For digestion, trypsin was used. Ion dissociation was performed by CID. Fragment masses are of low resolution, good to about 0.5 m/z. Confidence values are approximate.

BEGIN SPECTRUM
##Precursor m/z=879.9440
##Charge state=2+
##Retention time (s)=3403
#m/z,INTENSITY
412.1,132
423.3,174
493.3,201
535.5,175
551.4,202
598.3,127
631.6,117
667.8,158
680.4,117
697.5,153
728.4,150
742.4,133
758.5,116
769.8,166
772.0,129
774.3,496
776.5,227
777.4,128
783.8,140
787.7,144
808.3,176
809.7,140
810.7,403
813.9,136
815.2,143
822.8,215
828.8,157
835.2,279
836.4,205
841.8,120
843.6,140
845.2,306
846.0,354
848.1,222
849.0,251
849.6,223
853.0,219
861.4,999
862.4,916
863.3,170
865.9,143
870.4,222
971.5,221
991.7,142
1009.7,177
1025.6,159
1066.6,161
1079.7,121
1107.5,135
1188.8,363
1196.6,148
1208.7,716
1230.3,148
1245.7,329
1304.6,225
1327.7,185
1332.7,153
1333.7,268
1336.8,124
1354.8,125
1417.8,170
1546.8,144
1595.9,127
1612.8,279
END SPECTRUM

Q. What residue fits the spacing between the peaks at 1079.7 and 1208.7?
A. The match is glutamate (E): gap 129.0, residue mass 129.0.

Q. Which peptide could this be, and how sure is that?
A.
1. VLTLSGYESEEYLQK [confident, 99%]

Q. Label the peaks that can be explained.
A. b11 1208.7; y13^2 774.3; y9 1188.8; y10 1245.7; b14 1612.8; y4 551.4; y8 1025.6; y11 1332.7; y13 1546.8; y6 809.7; b14-17 1595.9; b10 1079.7; y5 680.4

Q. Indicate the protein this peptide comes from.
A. Cell division protein ZapA (SAMN02745229_02228, A0A1M5ZFH9, Butyrivibrio fibrisolvens), residues 15 to 29.

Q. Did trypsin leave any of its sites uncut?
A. No missed sites.